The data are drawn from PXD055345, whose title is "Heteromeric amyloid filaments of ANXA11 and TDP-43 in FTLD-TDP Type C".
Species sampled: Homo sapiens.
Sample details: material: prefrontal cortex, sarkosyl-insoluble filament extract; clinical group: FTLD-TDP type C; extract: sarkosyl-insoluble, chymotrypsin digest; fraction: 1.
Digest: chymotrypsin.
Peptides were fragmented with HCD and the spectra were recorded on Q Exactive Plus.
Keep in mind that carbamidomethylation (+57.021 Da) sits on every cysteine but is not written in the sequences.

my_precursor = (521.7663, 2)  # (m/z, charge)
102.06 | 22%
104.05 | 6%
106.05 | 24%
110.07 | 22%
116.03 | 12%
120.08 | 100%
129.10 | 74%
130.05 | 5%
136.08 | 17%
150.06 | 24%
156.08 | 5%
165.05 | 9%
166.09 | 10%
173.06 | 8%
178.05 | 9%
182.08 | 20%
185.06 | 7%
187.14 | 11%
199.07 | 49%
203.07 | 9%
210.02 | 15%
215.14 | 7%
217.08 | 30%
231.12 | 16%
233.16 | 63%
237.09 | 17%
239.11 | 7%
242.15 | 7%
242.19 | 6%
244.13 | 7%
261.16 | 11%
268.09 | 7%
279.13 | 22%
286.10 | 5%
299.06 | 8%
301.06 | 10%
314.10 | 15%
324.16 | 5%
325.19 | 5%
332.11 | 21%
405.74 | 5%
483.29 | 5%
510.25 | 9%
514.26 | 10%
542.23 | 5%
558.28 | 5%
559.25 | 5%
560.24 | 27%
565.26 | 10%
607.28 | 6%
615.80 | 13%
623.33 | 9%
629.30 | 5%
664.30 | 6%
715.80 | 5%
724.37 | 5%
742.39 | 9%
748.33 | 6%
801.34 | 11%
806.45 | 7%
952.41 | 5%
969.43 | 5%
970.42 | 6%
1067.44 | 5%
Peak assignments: 150.06 y1 | 237.09 y2 | 560.24 y5 | 801.34 y8 | 242.19 b2 | 483.29 b5 | 242.15 b5 2+ | 806.45 b8 | 542.23 y5-H2O | 102.06 Imm-E | 104.05 Imm-M
Peptide: KIPGSPPESM (likely, 75%); else none of these (unlikely, 25%)
Observed mass: 1041.518 Da